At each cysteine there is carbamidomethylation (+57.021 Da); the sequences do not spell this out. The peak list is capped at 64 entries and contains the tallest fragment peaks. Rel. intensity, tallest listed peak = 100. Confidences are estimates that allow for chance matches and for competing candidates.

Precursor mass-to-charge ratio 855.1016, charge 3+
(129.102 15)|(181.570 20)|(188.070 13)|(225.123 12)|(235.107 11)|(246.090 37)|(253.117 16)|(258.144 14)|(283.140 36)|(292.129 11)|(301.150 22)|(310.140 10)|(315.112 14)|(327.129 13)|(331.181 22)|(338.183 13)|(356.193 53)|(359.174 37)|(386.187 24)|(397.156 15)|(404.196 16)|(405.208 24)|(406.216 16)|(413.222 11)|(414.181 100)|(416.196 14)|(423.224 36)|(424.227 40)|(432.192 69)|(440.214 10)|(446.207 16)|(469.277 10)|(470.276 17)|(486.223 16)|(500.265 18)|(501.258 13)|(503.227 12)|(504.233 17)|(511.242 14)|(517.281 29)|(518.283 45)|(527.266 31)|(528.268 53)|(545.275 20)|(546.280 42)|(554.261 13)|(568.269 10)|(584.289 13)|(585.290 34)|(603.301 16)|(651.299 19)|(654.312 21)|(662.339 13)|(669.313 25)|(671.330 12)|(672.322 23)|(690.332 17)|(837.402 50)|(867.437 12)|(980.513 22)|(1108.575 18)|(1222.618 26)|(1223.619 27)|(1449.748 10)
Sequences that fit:
- GAGPEIRDAIQNPNDIQLQEKAW (confidence 60%)
Neutral mass: 2562.283 Da
Assigned peaks:
(129.102 15) "n/a"|(181.570 20) "n/a"|(188.070 13) "n/a"|(225.123 12) "n/a"|(235.107 11) "n/a"|(246.090 37) "n/a"|(253.117 16) "n/a"|(258.144 14) "n/a"|(283.140 36) "b4"|(292.129 11) "n/a"|(301.150 22) "n/a"|(310.140 10) "n/a"|(315.112 14) "n/a"|(327.129 13) "n/a"|(331.181 22) "n/a"|(338.183 13) "n/a"|(356.193 53) "n/a"|(359.174 37) "n/a"|(386.187 24) "n/a"|(397.156 15) "n/a"|(404.196 16) "n/a"|(405.208 24) "n/a"|(406.216 16) "n/a"|(413.222 11) "n/a"|(414.181 100) "n/a"|(416.196 14) "n/a"|(423.224 36) "n/a"|(424.227 40) "n/a"|(432.192 69) "n/a"|(440.214 10) "n/a"|(446.207 16) "n/a"|(469.277 10) "n/a"|(470.276 17) "n/a"|(486.223 16) "n/a"|(500.265 18) "n/a"|(501.258 13) "n/a"|(503.227 12) "n/a"|(504.233 17) "n/a"|(511.242 14) "n/a"|(517.281 29) "n/a"|(518.283 45) "n/a"|(527.266 31) "n/a"|(528.268 53) "n/a"|(545.275 20) "n/a"|(546.280 42) "b11-NH3(2+)"|(554.261 13) "n/a"|(568.269 10) "n/a"|(584.289 13) "n/a"|(585.290 34) "n/a"|(603.301 16) "b12-NH3(2+)"|(651.299 19) "n/a"|(654.312 21) "n/a"|(662.339 13) "y11-H2O(2+)"|(669.313 25) "n/a"|(671.330 12) "n/a"|(672.322 23) "n/a"|(690.332 17) "n/a"|(837.402 50) "n/a"|(867.437 12) "b9"|(980.513 22) "b10"|(1108.575 18) "b11"|(1222.618 26) "b12"|(1223.619 27) "b12 isotope"|(1449.748 10) "n/a"

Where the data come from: Sample from Homo sapiens. Proteins were subjected to digestion with chymotrypsin. The instrument in this experiment was Orbitrap Eclipse; ions were fragmented by HCD.